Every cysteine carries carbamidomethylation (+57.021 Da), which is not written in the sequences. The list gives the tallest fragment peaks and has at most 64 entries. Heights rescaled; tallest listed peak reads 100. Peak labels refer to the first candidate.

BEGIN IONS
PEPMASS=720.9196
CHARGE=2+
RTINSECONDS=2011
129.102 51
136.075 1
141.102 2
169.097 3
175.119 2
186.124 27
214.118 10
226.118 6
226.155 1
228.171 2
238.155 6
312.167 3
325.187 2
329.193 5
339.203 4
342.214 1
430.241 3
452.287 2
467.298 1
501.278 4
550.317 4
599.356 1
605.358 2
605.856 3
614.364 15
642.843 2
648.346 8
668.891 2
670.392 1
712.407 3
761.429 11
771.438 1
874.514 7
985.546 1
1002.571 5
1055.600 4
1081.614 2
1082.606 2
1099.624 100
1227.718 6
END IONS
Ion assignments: y1 +R = 175.119, y3 +PG = 329.193, y4 +T = 430.241, y5 +A = 501.278, y6 +F = 648.346, y7 +L = 761.429, y8 +I = 874.514, y9 +Q = 1002.571, y10 +P = 1099.624, y10^2 = 550.317, y11 +K = 1227.718, y11^2 = 614.364, b2 +NV = 214.118, b3 +K = 342.214, b11^2 = 605.358, y3-NH3 = 312.167, y9-NH3 = 985.546, y10-H2O = 1081.614, y10-NH3 = 1082.606, y11-NH3^2 = 605.856, b3-NH3 = 325.187, a2 = 186.124, p-NH3^2 = 712.407, internal-PQ = 226.118, internal-KP = 226.155, internal-VK = 228.171, internal-PQI = 339.203, internal-PQIL = 452.287, internal-KPQI = 467.298, internal-PQILF = 599.356, internal-PQILFA = 670.392
Interpretation: NVKPQILFATPGR
Probability correct: 0.99
Intensity explained: 77%; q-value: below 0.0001; Observed mass: 1439.825 Da; Order not shown by the fragments: N1-V2

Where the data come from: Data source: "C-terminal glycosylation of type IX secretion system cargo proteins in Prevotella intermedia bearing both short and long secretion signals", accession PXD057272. The sample analysed here came from Prevotella intermedia ATCC 25611 = DSM 20706. Experimental condition: strain: ATCC 25611; medium: brain-heart infusion and tryptic soy broth with hemin, vitamin K and cysteine; time: 24 h growth. Peptides were generated by digestion with trypsin. The mass spectrometer was Orbitrap Fusion Lumos.